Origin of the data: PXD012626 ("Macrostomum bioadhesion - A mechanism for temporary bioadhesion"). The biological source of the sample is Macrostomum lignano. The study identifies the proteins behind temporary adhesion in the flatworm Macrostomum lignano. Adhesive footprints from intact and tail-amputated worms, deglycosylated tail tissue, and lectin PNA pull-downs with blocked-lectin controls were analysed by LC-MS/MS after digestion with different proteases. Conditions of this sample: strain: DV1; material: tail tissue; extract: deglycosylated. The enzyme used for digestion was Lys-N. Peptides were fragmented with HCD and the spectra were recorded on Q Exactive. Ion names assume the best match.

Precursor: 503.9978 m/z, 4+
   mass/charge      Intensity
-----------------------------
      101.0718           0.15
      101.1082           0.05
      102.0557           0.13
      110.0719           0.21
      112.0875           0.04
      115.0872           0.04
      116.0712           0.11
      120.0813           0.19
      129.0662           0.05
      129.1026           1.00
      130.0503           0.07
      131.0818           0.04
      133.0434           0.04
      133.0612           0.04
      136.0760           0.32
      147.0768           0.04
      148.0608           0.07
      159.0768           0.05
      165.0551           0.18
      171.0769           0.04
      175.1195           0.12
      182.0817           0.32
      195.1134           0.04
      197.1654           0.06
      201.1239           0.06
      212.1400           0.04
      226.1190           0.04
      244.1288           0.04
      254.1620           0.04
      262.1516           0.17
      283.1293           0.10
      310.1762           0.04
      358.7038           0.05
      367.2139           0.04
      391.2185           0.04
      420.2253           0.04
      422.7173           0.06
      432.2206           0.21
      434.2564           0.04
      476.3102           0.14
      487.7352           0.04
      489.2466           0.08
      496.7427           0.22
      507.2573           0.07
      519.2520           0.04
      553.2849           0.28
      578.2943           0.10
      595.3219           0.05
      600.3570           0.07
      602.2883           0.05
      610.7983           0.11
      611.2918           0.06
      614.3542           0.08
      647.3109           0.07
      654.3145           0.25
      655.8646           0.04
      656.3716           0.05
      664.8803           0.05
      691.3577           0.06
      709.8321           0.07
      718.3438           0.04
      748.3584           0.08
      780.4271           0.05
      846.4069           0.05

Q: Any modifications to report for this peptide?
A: No reportable modification.

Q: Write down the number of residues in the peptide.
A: Number of residues: 17.

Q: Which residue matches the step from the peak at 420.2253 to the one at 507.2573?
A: It works out to 87.0320, which fits serine (S) (residue mass 87.0320).

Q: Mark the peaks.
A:
* 101.0718 = immonium Q
* 101.1082 = a1
* 102.0557 = immonium E
* 112.0875 = immonium R-NH3
* 136.0760 = immonium Y
* 175.1195 = y1
* 262.1516 = y2
* 420.2253 = b3
* 432.2206 = y7^2
* 487.7352 = y8-H2O^2
* 489.2466 = b4-H2O
* 496.7427 = y8^2
* 507.2573 = b4
* 553.2849 = y9^2
* 578.2943 = b5
* 602.2883 = y10-NH3^2
* 610.7983 = y10^2
* 654.3145 = y11^2
* 709.8321 = y12-NH3^2
* 718.3438 = y12^2
* 846.4069 = y7-NH3

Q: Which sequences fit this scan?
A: KYQSAQSDLESTQRESR - 99%

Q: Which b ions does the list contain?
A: b3, b4 and b5.